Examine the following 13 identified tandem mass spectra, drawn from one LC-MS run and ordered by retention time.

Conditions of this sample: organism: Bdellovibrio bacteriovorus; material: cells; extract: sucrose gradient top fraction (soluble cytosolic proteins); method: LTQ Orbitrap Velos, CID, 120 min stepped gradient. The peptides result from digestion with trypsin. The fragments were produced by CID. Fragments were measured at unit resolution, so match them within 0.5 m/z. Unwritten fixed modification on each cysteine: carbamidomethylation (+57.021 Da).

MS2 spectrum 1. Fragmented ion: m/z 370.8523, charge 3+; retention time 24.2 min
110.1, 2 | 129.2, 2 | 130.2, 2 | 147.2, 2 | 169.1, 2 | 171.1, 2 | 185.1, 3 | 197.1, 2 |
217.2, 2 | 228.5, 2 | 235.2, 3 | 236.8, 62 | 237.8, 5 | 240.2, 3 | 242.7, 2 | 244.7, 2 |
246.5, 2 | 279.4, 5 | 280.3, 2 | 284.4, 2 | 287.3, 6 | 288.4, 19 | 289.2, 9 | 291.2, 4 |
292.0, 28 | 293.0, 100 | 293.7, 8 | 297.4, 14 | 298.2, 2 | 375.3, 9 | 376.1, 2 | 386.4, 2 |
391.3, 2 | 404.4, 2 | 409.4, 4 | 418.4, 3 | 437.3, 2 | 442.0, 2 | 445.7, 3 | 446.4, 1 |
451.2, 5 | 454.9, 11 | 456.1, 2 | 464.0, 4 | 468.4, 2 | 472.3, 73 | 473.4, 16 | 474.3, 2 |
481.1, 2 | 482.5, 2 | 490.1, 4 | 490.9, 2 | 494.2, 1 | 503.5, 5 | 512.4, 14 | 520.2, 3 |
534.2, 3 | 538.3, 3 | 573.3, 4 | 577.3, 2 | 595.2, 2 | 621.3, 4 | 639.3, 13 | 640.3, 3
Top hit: SPHSETPVEK, probability 99%
Mods: none | Calculated mass: 1109.5353 Da
Fragment annotation:
y1-H2O	129.2
y1	147.2
b2	185.1
y4(2+)	236.8
y5(2+)	287.3
y3	375.3
y3 M+1	376.1
b8(2+)	418.4
y8-H2O(2+)	454.9
y8(2+)	464.0
y4	472.3
y4 M+1	473.4
y9(2+)	512.4
b5-H2O	520.2
b5	538.3
y5	573.3
b6-H2O	621.3
b6	639.3
b6 M+1	640.3

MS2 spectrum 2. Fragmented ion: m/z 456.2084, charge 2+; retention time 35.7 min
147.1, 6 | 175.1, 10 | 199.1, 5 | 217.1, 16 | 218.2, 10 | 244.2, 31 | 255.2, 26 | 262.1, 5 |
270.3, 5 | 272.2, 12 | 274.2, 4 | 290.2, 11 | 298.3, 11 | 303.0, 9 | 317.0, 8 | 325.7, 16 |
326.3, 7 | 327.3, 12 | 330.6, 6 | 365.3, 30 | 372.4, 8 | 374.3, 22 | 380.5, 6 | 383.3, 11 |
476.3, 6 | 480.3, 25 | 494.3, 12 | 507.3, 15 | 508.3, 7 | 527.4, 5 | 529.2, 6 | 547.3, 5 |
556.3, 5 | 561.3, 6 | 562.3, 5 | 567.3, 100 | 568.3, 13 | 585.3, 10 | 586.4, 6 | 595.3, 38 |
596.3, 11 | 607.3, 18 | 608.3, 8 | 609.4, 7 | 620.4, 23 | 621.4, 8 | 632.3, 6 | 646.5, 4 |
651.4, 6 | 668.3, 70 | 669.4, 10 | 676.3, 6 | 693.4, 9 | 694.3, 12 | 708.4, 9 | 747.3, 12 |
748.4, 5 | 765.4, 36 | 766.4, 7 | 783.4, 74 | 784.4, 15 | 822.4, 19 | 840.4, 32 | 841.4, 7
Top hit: AGDTSDFAK, probability 99%
Mods: none | Calculated mass: 910.4032 Da
Fragment annotation:
y1	147.1
y2	218.2
b3	244.2
y3	365.3
y4	480.3
b6-H2O	529.2
b6	547.3
y5	567.3
y5 M+1	568.3
y6-NH3	651.4
y6	668.3
y6 M+1	669.4
b7-H2O	676.3
b7	694.3
b8-H2O	747.3
b8-H2O M+1	748.4
b8	765.4
y7	783.4
y7 M+1	784.4
y8-H2O	822.4
y8	840.4
y8 M+1	841.4

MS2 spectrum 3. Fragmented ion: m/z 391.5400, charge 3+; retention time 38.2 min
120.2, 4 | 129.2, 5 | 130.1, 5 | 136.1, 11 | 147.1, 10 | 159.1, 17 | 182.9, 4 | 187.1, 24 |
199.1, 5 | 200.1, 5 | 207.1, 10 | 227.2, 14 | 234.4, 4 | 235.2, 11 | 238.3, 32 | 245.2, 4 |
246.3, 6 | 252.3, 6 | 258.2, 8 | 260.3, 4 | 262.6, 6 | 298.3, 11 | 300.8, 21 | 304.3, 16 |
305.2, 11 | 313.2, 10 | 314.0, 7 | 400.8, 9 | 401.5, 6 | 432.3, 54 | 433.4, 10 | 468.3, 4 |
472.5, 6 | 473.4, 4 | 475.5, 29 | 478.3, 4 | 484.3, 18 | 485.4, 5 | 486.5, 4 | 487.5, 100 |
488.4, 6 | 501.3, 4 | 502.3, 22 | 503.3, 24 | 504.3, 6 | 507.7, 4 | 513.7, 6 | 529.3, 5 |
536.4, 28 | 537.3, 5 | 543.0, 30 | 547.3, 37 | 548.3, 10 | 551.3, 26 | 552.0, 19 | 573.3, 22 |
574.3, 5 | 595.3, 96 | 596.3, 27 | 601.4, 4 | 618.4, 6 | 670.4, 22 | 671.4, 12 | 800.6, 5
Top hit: AQRFPAEPEK, probability 99%
Mods: none | Calculated mass: 1171.5986 Da
Fragment annotation:
immonium F	120.2
y1-H2O	129.2
y1	147.1
b2	200.1
y2-H2O	258.2
b5(2+)	300.8
y4-H2O	484.3
y4-H2O M+1	485.4
y8(2+)	487.5
y4	502.3
b4	503.3
b4 M+1	504.3
y9(2+)	551.3
y5	573.3
y5 M+1	574.3
y6	670.4

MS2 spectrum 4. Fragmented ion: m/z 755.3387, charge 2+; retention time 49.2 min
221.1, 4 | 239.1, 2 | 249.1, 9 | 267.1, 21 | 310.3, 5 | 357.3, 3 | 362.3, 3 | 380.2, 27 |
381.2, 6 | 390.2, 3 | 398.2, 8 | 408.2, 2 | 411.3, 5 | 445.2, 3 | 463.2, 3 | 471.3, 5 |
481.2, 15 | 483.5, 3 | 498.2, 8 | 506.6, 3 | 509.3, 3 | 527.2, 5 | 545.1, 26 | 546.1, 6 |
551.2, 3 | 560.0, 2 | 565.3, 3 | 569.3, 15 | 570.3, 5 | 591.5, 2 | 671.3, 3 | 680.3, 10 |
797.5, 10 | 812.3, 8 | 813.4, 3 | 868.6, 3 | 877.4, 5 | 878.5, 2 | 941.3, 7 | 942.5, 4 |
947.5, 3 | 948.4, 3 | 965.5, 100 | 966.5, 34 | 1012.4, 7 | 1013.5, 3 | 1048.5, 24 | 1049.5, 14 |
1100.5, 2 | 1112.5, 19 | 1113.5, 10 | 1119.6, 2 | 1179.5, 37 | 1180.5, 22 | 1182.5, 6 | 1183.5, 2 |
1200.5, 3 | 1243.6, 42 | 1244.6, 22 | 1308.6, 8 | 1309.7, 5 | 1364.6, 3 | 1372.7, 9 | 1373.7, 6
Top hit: HEMM(ox)PAVEASTYK, probability 99%
Mods: oxidation on M4 | Calculated mass: 1508.6640 Da
Fragment annotation:
a2	239.1
b2-H2O	249.1
b2	267.1
y2	310.3
b3-H2O	380.2
b3-H2O M+1	381.2
b3	398.2
y3	411.3
y4-NH3	481.2
y4	498.2
b4-H2O	527.2
b4	545.1
b4 M+1	546.1
y5-H2O	551.2
y5	569.3
y5 M+1	570.3
y6-H2O	680.3
y7	797.5
b7	812.3
b7 M+1	813.4
b8	941.3
b8 M+1	942.5
y9-H2O	947.5
y9-NH3	948.4
y9	965.5
y9 M+1	966.5
b9	1012.4
b9 M+1	1013.5
y10	1112.5
y10 M+1	1113.5
b11-H2O	1182.5
b11-H2O M+1	1183.5
b11	1200.5
y11	1243.6
y11 M+1	1244.6
y12	1372.7
y12 M+1	1373.7

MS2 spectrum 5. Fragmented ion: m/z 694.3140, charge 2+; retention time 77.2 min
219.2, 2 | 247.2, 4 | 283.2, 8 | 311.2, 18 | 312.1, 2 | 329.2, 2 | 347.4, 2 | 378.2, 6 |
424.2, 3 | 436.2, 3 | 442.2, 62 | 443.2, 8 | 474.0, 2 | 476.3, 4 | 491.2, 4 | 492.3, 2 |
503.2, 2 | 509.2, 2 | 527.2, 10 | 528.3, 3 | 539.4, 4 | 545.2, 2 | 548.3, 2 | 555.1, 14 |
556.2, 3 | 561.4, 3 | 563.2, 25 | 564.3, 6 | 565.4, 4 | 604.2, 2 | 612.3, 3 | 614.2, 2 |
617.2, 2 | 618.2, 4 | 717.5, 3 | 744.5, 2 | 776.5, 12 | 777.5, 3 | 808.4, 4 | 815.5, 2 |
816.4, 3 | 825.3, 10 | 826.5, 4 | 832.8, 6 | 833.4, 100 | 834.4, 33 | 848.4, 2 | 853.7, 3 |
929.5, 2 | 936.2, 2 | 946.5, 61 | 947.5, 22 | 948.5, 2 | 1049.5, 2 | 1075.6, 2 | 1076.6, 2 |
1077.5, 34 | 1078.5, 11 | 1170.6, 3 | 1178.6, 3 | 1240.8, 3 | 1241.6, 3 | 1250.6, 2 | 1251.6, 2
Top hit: M(ox)YMIGNVSEEAK, probability 99%
Mods: oxidation on M1 | Calculated mass: 1386.6159 Da
Fragment annotation:
a2	283.2
b2	311.2
y3-H2O	329.2
b3-H2O	424.2
b3	442.2
b3 M+1	443.2
y4	476.3
a4	527.2
y10(2+)	539.4
y5-H2O	545.2
b4	555.1
b4 M+1	556.2
y5	563.2
y5 M+1	564.3
b5	612.3
y7	776.5
y7 M+1	777.5
b7-NH3	808.4
y8-H2O	815.5
y8-NH3	816.4
b7	825.3
b7 M+1	826.5
y8	833.4
y8 M+1	834.4
y9-NH3	929.5
y9	946.5
y9 M+1	947.5
y10	1077.5
y10 M+1	1078.5
b10	1170.6

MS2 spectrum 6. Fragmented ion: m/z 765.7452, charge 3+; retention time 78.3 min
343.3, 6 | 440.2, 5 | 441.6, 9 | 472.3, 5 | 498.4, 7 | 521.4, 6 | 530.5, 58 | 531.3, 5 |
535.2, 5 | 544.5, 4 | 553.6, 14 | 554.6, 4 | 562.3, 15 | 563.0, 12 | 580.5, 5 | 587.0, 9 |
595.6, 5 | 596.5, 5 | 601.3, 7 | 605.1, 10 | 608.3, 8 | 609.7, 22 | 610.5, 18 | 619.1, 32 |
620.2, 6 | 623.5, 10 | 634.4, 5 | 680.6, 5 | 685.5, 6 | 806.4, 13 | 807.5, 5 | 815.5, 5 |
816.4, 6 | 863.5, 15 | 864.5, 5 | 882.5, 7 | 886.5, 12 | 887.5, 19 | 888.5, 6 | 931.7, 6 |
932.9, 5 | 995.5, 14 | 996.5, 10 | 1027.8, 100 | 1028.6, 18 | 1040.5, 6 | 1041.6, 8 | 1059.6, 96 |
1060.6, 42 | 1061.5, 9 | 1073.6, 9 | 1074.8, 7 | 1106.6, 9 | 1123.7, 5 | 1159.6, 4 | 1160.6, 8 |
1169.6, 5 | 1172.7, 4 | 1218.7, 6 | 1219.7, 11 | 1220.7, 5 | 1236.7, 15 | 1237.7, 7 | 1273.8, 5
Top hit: QLPGKPQSSEAIPVQTVTEGTK, probability 90%
Mods: none | Calculated mass: 2294.2118 Da
Fragment annotation:
y10(2+)	530.5
y5	535.2
b11-H2O(2+)	553.6
b11(2+)	562.3
y11(2+)	587.0
b12(2+)	619.1
y6	634.4
y8	863.5
y8 M+1	864.5
y17(2+)	886.5
b18(2+)	931.7
y20(2+)	1027.8
y10-H2O	1041.6
y10	1059.6
y10 M+1	1060.6
b11-NH3	1106.6
b11	1123.7
y11	1172.7
b12-H2O	1218.7
b12-NH3	1219.7
b12-NH3 M+1	1220.7
b12	1236.7
b12 M+1	1237.7

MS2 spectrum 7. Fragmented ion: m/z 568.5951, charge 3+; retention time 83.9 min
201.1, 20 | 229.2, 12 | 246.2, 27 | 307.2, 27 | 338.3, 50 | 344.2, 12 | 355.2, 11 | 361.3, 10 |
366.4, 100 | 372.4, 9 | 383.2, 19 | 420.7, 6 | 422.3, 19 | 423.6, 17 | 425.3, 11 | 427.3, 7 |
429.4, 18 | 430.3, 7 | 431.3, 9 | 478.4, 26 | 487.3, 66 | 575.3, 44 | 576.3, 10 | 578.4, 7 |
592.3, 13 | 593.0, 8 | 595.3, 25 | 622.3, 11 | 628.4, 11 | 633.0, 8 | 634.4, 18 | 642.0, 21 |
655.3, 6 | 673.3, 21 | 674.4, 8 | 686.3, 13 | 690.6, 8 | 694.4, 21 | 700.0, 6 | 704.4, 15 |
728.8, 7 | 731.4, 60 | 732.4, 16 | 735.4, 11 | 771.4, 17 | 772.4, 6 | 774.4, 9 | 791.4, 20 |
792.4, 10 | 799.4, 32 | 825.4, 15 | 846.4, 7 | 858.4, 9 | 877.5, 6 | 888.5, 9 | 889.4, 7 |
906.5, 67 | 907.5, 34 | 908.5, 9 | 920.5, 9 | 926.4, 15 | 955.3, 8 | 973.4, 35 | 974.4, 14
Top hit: ASGHVDGFSDPLVDCK, probability 90%
Mods: only the fixed ones | Calculated mass: 1702.7621 Da
Fragment annotation:
y2	307.2
y6(2+)	366.4
b9-H2O(2+)	420.7
y3	422.3
b10-H2O(2+)	478.4
b10(2+)	487.3
b12(2+)	592.3
b13-H2O(2+)	633.0
y5	634.4
b13(2+)	642.0
b14-H2O(2+)	690.6
y6	731.4
y6 M+1	732.4
b8	771.4
b8 M+1	772.4
y7	846.4
b9	858.4
b10	973.4
b10 M+1	974.4

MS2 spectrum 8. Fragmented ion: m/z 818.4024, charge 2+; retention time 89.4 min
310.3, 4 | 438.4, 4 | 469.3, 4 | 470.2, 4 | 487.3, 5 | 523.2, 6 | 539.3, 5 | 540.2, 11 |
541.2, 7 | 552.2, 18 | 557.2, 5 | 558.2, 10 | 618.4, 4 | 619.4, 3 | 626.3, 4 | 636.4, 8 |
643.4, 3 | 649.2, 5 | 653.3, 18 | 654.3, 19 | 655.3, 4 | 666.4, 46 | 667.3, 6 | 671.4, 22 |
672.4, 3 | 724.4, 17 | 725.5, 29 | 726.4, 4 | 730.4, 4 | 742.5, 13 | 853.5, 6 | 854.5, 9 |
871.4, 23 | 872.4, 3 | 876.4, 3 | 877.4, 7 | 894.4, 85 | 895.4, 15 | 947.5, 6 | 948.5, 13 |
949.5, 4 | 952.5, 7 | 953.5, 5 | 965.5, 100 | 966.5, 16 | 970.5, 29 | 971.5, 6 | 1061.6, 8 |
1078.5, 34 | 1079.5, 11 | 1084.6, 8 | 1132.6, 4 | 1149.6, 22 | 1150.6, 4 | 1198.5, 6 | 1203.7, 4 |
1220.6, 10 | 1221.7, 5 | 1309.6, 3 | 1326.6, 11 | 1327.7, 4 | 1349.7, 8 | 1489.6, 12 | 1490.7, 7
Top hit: NATEAALAEVNNQYK, probability 99%
Mods: none | Calculated mass: 1634.7900 Da
Fragment annotation:
y2	310.3
b5-H2O	469.3
b5-NH3	470.2
b5	487.3
b6-H2O	540.2
y4	552.2
b6	558.2
a7	643.4
y5-NH3	649.2
b7-H2O	653.3
b7-NH3	654.3
b7-NH3 M+1	655.3
y5	666.4
y5 M+1	667.3
b7	671.4
b7 M+1	672.4
b8-H2O	724.4
b8	742.5
b9-H2O	853.5
b9-NH3	854.5
b9	871.4
b9 M+1	872.4
y7-H2O	876.4
y7-NH3	877.4
y7	894.4
y7 M+1	895.4
y8-H2O	947.5
y8-NH3	948.5
y8-NH3 M+1	949.5
b10-H2O	952.5
y8	965.5
y8 M+1	966.5
b10	970.5
b10 M+1	971.5
y9-NH3	1061.6
y9	1078.5
y9 M+1	1079.5
b11	1084.6
y10-NH3	1132.6
y10	1149.6
y10 M+1	1150.6
b12	1198.5
y11	1220.6
y11 M+1	1221.7
b13-NH3	1309.6
b13	1326.6
b13 M+1	1327.7
y12	1349.7
b14	1489.6
b14 M+1	1490.7

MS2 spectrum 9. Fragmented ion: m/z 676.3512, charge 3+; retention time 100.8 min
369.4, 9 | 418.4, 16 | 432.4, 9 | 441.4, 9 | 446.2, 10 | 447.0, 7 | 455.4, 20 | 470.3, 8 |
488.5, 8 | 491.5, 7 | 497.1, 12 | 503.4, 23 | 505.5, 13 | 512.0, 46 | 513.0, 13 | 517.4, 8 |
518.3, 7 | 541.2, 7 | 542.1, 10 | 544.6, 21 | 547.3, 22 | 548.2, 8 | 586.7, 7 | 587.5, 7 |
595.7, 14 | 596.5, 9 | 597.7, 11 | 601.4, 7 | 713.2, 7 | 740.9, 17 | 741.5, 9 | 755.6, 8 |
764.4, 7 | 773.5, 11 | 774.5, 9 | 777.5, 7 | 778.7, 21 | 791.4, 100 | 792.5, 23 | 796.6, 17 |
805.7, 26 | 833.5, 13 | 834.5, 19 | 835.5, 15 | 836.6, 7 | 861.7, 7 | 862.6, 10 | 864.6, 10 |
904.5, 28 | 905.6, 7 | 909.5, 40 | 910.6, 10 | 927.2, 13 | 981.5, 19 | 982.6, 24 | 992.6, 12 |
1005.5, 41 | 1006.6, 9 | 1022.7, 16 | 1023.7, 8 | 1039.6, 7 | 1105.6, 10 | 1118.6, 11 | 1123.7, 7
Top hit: IRVPENSLITLDEENER, probability 99%
Mods: none | Calculated mass: 2026.0331 Da
Fragment annotation:
b3	369.4
y3	418.4
b8(2+)	455.4
b9(2+)	512.0
y4	547.3
y4 M+1	548.2
y6	791.4
y6 M+1	792.5
b7 or b14-H2O(2+)	796.6
b14(2+)	805.7
b15(2+)	862.6
y7	904.5
y7 M+1	905.6
b8	909.5
b8 M+1	910.6
b16(2+)	927.2
y8	1005.5
y8 M+1	1006.6
b9	1022.7
b9 M+1	1023.7
y9	1118.6
b10	1123.7

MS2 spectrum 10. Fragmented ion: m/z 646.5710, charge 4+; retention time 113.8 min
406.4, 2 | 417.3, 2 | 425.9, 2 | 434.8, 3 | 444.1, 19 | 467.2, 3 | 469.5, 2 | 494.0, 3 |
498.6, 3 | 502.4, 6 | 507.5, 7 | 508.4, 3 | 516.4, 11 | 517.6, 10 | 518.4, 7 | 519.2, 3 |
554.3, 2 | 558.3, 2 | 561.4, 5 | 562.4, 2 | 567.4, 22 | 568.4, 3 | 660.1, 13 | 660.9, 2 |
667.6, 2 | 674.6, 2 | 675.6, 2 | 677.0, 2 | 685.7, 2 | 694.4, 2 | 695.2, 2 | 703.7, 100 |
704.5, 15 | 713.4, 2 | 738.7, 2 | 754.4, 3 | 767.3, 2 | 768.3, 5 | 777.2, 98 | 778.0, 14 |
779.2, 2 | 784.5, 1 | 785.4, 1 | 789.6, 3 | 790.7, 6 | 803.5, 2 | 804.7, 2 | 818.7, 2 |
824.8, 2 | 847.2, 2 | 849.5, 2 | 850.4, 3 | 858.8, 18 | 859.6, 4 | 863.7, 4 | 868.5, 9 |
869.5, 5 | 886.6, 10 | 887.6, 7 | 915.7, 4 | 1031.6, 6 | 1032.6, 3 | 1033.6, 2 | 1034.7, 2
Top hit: ITHIDSSNYFSSESLVEELREK, probability 99%
Mods: none | Calculated mass: 2582.2500 Da
Fragment annotation:
b9(2+)	516.4
y11(2+)	660.1
y12(2+)	703.7
b7	754.4
y13(2+)	777.2
y6	803.5
y14(2+)	858.8
b8	868.5
b8 M+1	869.5
b9	1031.6
b9 M+1	1032.6

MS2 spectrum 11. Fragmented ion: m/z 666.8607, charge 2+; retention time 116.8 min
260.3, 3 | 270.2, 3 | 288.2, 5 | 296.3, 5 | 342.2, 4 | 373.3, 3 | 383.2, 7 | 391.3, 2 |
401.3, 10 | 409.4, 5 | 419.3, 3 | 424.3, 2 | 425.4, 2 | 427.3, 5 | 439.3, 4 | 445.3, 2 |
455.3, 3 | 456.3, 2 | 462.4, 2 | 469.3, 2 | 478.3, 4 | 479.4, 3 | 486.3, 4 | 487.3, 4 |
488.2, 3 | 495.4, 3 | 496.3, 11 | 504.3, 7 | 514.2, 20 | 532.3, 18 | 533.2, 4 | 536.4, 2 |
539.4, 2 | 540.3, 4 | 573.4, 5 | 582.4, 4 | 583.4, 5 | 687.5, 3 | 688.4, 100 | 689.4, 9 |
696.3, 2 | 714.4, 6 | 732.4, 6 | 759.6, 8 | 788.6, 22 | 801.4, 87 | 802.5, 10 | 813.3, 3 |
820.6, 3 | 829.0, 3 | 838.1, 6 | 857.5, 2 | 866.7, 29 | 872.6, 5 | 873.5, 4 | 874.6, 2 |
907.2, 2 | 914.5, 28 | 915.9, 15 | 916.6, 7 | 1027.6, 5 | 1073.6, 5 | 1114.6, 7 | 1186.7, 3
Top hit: MSSLLISPEDLK, probability 99%
Mods: none | Calculated mass: 1331.7007 Da
Fragment annotation:
y2	260.3
b3-H2O	288.2
a4	391.3
y7(2+) or b4-H2O	401.3
b4	419.3
y4-H2O	486.3
y4-NH3	487.3
b5-H2O	514.2
b5	532.3
b5 M+1	533.2
y5-H2O	583.4
y6	688.4
y6 M+1	689.4
b7-H2O	714.4
b7	732.4
y7	801.4
y7 M+1	802.5
y8	914.5
y9	1027.6
b10	1073.6
y10	1114.6
b11	1186.7

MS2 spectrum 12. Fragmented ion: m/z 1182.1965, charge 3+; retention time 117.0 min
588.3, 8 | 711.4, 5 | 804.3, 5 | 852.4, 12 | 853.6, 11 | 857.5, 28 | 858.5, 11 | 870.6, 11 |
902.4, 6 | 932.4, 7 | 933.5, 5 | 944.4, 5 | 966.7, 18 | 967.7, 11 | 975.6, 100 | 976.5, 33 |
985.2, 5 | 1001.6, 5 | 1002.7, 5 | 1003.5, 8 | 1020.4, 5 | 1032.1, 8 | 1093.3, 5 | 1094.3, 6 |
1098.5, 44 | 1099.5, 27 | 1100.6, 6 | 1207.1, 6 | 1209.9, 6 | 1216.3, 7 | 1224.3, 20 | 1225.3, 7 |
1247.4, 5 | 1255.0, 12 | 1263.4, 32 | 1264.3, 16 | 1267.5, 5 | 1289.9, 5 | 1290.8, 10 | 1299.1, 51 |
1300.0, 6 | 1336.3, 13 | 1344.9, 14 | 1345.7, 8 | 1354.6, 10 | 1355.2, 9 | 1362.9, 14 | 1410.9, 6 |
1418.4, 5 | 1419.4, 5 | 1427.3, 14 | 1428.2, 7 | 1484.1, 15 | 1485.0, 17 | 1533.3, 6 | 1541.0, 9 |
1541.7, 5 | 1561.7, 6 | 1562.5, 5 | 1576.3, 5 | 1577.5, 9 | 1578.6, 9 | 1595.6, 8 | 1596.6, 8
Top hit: DYDANNQQACTNSLPIHFNNEPGSPGDVLNDK, probability 90%
Mods: only the fixed ones | Calculated mass: 3543.5597 Da
Fragment annotation:
y5	588.3
b7-NH3	804.3
y8	857.5
y8 M+1	858.5
y16(2+)	870.6
y9	944.4
y18-H2O(2+)	966.7
y18(2+)	975.6
y10	1001.6
b9-NH3	1003.5
b9	1020.4
y19(2+)	1032.1
y11	1098.5
y11 M+1	1099.5
b21(2+)	1224.3
y23(2+) or b11-H2O	1263.4
b24(2+)	1344.9
y25(2+)	1362.9
y27(2+)	1484.1
y28(2+)	1541.0
b14-H2O	1577.5
b14	1595.6
b14 M+1	1596.6

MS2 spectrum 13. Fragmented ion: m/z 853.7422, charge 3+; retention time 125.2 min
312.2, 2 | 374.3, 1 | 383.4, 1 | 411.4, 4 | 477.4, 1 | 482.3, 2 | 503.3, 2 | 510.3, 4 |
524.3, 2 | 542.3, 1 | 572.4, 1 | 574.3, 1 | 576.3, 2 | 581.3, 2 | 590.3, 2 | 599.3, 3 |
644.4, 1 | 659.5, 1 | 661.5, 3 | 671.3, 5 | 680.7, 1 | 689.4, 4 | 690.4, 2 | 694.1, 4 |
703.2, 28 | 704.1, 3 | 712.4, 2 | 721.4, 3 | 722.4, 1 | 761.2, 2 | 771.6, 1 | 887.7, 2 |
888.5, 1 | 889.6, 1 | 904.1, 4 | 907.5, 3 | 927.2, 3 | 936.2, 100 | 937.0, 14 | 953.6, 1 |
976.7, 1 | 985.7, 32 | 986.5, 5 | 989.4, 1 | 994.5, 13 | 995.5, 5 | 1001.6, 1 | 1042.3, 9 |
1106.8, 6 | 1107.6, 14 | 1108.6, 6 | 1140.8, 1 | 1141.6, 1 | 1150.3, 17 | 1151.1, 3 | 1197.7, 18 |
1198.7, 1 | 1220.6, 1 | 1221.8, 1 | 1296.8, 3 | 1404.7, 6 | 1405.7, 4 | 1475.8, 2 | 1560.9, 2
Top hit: IFSELVPSM(ox)SEYLDDSIFGTHR, probability 90%
Mods: oxidation on M9 | Calculated mass: 2558.1999 Da
Fragment annotation:
y5-H2O	599.3
a6	661.5
b6-H2O	671.3
b6	689.4
b6 M+1	690.4
y6-H2O	712.4
y16(2+)	936.2
y17(2+)	985.7
y18(2+)	1042.3
y19(2+)	1106.8
b10	1107.6
b10 M+1	1108.6
y20(2+)	1150.3